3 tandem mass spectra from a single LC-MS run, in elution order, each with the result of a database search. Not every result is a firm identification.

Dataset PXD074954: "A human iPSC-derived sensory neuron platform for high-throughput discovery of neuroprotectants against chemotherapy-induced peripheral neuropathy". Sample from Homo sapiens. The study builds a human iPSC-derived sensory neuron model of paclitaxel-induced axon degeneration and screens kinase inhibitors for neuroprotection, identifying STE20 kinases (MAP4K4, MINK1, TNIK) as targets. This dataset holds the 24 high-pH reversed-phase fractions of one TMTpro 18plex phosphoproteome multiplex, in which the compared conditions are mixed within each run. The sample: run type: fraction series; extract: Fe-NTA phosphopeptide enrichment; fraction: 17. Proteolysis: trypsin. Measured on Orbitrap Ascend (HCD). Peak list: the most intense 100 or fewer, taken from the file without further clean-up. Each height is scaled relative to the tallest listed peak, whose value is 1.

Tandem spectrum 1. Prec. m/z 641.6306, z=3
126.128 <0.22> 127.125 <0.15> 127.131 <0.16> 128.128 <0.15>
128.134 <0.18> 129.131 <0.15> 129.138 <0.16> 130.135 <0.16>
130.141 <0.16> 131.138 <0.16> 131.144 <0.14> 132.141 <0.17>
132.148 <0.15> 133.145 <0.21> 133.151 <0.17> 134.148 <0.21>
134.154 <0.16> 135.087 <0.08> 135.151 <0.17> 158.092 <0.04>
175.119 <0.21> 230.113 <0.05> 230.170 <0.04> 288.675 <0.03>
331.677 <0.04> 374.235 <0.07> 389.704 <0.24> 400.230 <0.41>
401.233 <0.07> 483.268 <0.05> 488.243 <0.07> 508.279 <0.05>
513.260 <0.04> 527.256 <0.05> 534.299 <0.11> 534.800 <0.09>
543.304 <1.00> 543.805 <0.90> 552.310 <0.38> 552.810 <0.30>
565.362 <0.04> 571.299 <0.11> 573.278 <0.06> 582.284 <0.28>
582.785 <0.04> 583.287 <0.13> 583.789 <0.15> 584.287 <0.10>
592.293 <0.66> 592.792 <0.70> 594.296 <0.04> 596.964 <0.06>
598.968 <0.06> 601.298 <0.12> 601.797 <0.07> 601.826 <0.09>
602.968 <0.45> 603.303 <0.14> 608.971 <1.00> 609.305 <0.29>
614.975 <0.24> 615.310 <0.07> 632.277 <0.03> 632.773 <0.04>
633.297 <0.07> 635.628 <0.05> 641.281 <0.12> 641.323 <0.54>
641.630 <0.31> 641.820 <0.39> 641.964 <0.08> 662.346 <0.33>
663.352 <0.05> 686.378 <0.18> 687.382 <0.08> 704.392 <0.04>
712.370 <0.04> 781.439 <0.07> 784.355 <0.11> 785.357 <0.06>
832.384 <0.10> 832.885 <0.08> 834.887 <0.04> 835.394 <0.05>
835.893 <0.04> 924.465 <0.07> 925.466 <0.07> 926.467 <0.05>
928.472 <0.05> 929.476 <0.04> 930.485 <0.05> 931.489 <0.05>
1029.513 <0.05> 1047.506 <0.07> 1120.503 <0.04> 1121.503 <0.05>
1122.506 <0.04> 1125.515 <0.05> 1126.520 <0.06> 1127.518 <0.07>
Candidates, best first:
* [+304.2071]-RDSDAGSST[+79.9663]PTTSTR - 0.55
* [+304.2071]-RDSDAGS[+79.9663]STPTTSTR - 0.40
The doubt is over which residue is modified.
Protein: SWI/SNF-related matrix-associated actin-dependent regulator of chromatin subfamily A member 4 (SMARCA4, P51532) | Position in protein: 1415-1429 | Species: Homo sapiens
Peak annotations under the best match:
608.971	precursor-H3PO4^3
662.346	y6
641.630	precursor^3
609.305	precursor-H3PO4^3 M+1
582.284	b9-H3PO4^2
389.704	b4^2
126.128	reporter ion
175.119	y1
134.148	reporter ion
133.145	reporter ion
128.134	reporter ion
133.151	reporter ion
132.141	reporter ion
135.151	reporter ion
131.138	reporter ion
130.141	reporter ion
134.154	reporter ion
129.138	reporter ion
127.131	reporter ion
130.135	reporter ion
128.128	reporter ion
132.148	reporter ion
127.125	reporter ion
129.131	reporter ion
131.144	reporter ion
641.964	precursor^3 M+1
488.243	b7-H2O^2
1047.506	y11-H3PO4
663.352	y6 M+1
635.628	precursor-H2O^3
331.677	y6^2
158.092	y1-NH3
582.785	b9-H3PO4^2 M+1
288.675	b2^2

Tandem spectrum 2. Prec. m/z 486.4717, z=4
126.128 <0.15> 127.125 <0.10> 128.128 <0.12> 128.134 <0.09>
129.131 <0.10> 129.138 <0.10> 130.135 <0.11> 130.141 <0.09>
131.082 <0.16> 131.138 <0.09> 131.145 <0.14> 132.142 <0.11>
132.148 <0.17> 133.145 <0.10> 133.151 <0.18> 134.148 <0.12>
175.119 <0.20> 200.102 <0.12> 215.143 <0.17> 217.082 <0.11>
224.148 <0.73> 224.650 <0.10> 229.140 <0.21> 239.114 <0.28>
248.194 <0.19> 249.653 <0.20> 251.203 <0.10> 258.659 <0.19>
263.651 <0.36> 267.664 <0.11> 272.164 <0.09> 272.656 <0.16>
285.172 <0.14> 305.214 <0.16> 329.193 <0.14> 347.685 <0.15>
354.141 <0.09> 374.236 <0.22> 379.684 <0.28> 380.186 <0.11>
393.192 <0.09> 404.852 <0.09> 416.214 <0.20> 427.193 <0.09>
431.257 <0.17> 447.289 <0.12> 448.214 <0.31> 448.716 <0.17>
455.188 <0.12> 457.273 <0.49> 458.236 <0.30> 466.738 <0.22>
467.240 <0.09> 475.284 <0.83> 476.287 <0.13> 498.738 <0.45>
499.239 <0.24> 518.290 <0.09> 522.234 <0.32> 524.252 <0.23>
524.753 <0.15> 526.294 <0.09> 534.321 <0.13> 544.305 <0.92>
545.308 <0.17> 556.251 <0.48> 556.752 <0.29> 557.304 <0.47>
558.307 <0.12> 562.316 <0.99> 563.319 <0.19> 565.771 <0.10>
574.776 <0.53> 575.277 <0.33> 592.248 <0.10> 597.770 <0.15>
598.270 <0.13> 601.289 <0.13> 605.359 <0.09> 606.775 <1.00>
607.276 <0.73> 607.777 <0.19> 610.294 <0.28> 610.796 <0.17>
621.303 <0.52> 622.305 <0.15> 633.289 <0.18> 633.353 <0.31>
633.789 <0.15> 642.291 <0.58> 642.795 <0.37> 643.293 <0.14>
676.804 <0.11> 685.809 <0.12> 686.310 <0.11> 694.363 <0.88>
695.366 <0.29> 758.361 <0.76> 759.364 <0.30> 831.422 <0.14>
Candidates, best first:
* [+304.2071]-S[+79.9663]TSATDTHHVEM[+15.9949]AR - 0.90
* [+304.2071]-ST[+79.9663]SATDTHHVEM[+15.9949]AR - 0.05
The doubt is over which residue is modified.
Chemical formula: C69[13C]7H125N22[15N]2O31PS | Cleavages seen: 11 of 13 | Protein: Branched-chain alpha-ketoacid dehydrogenase kinase (BCKDK, O14874) | Position in protein: 31-44 | Species: Homo sapiens | Order not shown by the fragments: S1-T2, M12-A13
Peak annotations under the best match:
606.775	y10^2
562.316	b3-H3PO4
694.363	y6-CH4SO
475.284	b2-H3PO4
758.361	y6
607.276	y10^2 M+1
642.291	y11^2
574.776	y10-CH4SO^2
621.303	y5
556.251	y9^2
557.304	y5-CH4SO
498.738	y8^2
642.795	y11^2 M+1
575.277	y10-CH4SO^2 M+1
522.234	y4
448.214	y7^2
633.353	b4-H3PO4
458.236	y4-CH4SO
759.364	y6 M+1
695.366	y6-CH4SO M+1
556.752	y9^2 M+1
610.294	y11-CH4SO^2
379.684	y6^2
239.114	internal-TH
499.239	y8^2 M+1
524.252	y9-CH4SO^2
466.738	y8-CH4SO^2
175.119	y1
416.214	y7-CH4SO^2
607.777	y10^2 M+2
563.319	b3-H3PO4 M+1
633.289	y11-H2O^2
133.151	reporter ion
610.796	y11-CH4SO^2 M+1
132.148	reporter ion
448.716	y7^2 M+1
305.214	tag ion
633.789	y11-H2O^2 M+1
126.128	reporter ion
347.685	y6-CH4SO^2
622.305	y5 M+1
524.753	y9-CH4SO^2 M+1
597.770	y10-H2O^2
329.193	y3-CH4SO
131.145	reporter ion
831.422	y7-CH4SO
643.293	y11^2 M+2
476.287	b2-H3PO4 M+1
598.270	y10-H2O^2 M+1
685.809	y12^2
134.148	reporter ion
455.188	internal-TDTH
558.307	y5-CH4SO M+1
128.128	reporter ion
676.804	y12-H2O^2
380.186	y6^2 M+1
686.310	y12^2 M+1
130.135	reporter ion
132.142	reporter ion
217.082	internal-TD
127.125	reporter ion
129.131	reporter ion
133.145	reporter ion
129.138	reporter ion
404.852	y10^3
393.192	y3
130.141	reporter ion
467.240	y8-CH4SO^2 M+1
128.134	reporter ion
354.141	internal-DTH
131.138	reporter ion

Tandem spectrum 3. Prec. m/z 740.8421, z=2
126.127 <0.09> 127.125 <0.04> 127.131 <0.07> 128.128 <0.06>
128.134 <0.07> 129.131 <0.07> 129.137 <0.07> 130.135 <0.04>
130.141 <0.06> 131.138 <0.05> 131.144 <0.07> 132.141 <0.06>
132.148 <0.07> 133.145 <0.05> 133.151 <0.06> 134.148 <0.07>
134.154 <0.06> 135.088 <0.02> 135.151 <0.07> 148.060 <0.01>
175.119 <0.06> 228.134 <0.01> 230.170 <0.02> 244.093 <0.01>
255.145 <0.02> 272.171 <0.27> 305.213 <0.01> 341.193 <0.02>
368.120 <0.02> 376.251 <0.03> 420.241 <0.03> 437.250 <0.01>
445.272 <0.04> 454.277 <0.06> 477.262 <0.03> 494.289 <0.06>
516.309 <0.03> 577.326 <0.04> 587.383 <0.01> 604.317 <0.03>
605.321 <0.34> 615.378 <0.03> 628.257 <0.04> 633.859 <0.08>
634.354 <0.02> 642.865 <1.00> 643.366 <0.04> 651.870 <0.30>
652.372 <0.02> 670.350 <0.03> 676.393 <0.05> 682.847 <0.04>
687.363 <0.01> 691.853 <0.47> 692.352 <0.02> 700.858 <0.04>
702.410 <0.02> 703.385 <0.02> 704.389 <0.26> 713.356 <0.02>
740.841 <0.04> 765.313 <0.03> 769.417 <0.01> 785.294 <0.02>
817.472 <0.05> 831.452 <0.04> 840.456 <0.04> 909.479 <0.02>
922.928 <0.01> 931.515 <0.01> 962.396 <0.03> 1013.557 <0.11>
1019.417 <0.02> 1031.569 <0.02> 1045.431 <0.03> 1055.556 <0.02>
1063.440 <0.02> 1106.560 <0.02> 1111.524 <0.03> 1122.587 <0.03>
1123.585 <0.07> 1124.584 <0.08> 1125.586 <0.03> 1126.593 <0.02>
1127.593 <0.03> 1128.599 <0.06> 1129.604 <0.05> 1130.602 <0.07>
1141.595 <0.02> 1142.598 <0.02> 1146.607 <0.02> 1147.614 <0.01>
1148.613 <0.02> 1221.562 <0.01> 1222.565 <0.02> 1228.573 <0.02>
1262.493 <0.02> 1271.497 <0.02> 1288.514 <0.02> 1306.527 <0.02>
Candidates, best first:
* [+304.2071]-AS[+79.9663]AVSELS[+79.9663]PR - 0.99
Chemical formula: C50[13C]7H100N14[15N]2O25P2 | Cleavages seen: 4 of 9 | Protein: Thyroid hormone receptor-associated protein 3 (THRAP3, Q9Y2W1) | Position in protein: 236-245 | Species: Homo sapiens | Order not shown by the fragments: S2-V4, S5-S8
Peak annotations:
691.853	precursor-H3PO4^2
272.171	y2
126.127	reporter ion
135.151	reporter ion
129.137	reporter ion
127.131	reporter ion
128.134	reporter ion
134.148	reporter ion
131.144	reporter ion
132.148	reporter ion
129.131	reporter ion
128.128	reporter ion
134.154	reporter ion
133.151	reporter ion
454.277	y4-H3PO4
175.119	y1
130.141	reporter ion
132.141	reporter ion
131.138	reporter ion
133.145	reporter ion
740.841	precursor^2
445.272	b2-H3PO4
840.456	y8-H3PO4
130.135	reporter ion
127.125	reporter ion
831.452	b6-H3PO4
1111.524	b8-H3PO4
670.350	y6-H3PO4
376.251	b1
516.309	b3-H3PO4
615.378	b4-H3PO4
255.145	y2-NH3
713.356	b4
341.193	y3-H3PO4
692.352	precursor-H3PO4^2 M+1
702.410	b5-H3PO4
769.417	y7-H3PO4
305.213	tag ion